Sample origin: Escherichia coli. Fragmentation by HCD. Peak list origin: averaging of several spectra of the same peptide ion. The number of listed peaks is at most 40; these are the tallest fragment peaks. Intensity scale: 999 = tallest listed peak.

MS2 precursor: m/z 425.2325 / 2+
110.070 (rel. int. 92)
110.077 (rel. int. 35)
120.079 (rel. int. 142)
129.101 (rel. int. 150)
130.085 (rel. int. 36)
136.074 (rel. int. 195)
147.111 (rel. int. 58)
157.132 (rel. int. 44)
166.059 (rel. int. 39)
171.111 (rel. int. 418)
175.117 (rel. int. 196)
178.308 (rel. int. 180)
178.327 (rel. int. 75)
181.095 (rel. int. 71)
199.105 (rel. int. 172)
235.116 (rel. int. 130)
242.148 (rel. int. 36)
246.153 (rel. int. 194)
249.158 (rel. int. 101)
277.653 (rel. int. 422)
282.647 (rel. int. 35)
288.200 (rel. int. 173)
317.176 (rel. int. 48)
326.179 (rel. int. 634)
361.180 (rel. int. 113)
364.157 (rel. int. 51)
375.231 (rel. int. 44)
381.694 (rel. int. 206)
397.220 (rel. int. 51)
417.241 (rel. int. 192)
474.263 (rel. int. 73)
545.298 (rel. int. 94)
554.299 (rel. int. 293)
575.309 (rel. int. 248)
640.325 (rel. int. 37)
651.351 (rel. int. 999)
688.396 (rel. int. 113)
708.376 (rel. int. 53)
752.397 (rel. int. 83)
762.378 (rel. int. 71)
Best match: PTPHEIR
Assignment confidence: confident
Other candidates: none
Modified residues: none
Chemical formula: C37H60N12O11
Bond coverage: 6 of 6
Organism: Escherichia coli
Residues whose order the peaks leave open: none
Ions assigned: 110.070: imm(H), 171.111: a2, 175.117: y1, 181.095: b2-H2O, 199.105: b2, 235.116: PH internal, 277.653: y4(2+), 288.200: y2, 317.176: y5-H2O(2+), 326.179: y5(2+), 364.157: PHE internal, 417.241: y3, 554.299: y4, 651.351: y5, 752.397: y6